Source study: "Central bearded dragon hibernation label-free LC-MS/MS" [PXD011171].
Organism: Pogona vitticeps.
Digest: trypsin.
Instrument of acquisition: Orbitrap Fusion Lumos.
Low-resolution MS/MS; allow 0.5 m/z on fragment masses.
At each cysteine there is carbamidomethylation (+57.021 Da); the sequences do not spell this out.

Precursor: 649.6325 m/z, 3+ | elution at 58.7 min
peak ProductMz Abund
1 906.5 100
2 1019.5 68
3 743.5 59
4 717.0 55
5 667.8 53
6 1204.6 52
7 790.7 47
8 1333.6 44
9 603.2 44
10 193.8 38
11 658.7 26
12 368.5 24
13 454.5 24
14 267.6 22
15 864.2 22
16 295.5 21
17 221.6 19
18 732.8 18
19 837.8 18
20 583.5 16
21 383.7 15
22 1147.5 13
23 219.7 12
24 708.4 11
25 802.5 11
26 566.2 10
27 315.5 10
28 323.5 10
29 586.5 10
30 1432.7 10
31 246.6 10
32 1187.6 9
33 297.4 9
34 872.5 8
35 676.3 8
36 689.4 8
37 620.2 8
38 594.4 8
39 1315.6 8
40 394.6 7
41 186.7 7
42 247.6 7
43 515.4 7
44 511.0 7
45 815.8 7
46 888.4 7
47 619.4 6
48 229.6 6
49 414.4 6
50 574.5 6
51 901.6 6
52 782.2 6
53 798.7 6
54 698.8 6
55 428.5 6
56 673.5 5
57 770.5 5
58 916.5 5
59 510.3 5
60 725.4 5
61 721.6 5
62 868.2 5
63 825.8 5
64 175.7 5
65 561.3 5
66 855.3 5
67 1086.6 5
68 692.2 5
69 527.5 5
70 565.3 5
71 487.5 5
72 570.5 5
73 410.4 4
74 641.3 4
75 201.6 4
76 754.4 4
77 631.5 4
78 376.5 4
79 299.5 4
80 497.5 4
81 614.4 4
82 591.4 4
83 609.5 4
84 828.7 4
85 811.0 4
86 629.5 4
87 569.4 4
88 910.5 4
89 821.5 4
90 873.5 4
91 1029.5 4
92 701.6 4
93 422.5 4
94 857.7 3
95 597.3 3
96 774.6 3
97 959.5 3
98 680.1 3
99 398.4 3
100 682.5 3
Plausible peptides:
  GYFFVEGQLYCEAHAR [secure]
PTMs: only the fixed ones
Molecular formula: C89H123N23O25S
Bonds covered: 9 of 15
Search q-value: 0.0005
Protein match: PDZ and LIM domain protein 3 (PDLIM3, A0A6J0UD35)
Residues: 330-345
Precursor neutral mass: 1945.876 Da
Ions assigned:
368.5	b3
454.5	y4
510.3	y8^2
515.4	b4
574.5	y9^2
583.5	y5
603.2	y10^2 or b10^2
614.4	b5
658.7	y11-H2O^2
667.8	y11^2
717.0	y12^2
743.5	y6 or b6
790.7	y13^2
864.2	y14^2
906.5	y7
1019.5	y8
1147.5	y9
1187.6	y10-NH3 or b10-NH3
1204.6	y10 or b10
1333.6	y11
1432.7	y12